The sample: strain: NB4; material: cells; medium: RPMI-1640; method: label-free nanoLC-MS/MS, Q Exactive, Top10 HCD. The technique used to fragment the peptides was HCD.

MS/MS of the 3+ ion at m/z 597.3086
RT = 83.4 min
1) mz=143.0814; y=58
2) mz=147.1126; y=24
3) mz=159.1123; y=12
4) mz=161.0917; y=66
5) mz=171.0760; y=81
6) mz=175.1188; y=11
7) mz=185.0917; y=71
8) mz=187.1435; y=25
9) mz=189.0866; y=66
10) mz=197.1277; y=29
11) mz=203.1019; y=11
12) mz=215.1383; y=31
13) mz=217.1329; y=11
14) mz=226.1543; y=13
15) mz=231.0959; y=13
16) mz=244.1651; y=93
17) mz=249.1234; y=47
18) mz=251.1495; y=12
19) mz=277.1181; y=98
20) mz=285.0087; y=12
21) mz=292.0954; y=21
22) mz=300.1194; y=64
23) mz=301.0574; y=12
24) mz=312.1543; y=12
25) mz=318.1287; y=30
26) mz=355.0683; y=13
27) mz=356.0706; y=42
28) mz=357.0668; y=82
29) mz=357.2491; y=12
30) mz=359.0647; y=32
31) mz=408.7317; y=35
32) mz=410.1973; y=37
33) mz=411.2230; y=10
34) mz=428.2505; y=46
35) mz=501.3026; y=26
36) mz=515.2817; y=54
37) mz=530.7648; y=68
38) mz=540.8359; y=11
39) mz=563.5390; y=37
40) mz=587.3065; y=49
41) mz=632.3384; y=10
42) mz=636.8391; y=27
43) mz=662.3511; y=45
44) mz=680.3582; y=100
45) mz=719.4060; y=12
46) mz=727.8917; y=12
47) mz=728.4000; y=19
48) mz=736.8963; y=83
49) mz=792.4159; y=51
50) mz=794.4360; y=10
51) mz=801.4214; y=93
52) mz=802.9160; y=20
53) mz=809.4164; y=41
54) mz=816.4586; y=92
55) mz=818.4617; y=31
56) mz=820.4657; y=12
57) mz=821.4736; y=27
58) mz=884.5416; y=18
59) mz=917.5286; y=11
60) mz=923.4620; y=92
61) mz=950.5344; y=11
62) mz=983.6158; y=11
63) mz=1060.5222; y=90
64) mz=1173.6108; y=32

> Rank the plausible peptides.
STELSVLHNFFSPSPK 99%

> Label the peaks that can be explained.
147.1126 [y1]; 161.0917 [a2]; 171.0760 [b2-H2O]; 185.0917 [internal SP]; 189.0866 [b2]; 203.1019 [internal TE-CO]; 226.1543 [y2-H2O]; 231.0959 [internal TE]; 244.1651 [y2]; 251.1495 [internal LH]; 300.1194 [b3-H2O]; 318.1287 [b3]; 411.2230 [y4-NH3]; 428.2505 [y4]; 515.2817 [y5]; 530.7648 [y9²⁺]; 587.3065 [y10²⁺]; 636.8391 [y11²⁺]; 662.3511 [y6]; 680.3582 [y12²⁺]; 727.8917 [y13-H2O²⁺]; 728.4000 [y13-H2O²⁺ iso1]; 736.8963 [y13²⁺]; 792.4159 [y14-H2O²⁺]; 801.4214 [y14²⁺]; 809.4164 [y7]; 923.4620 [y8]; 1060.5222 [y9]; 1173.6108 [y10]

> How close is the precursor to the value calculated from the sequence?
With a calculated m/z of 597.3088, the error comes to -0.4 ppm.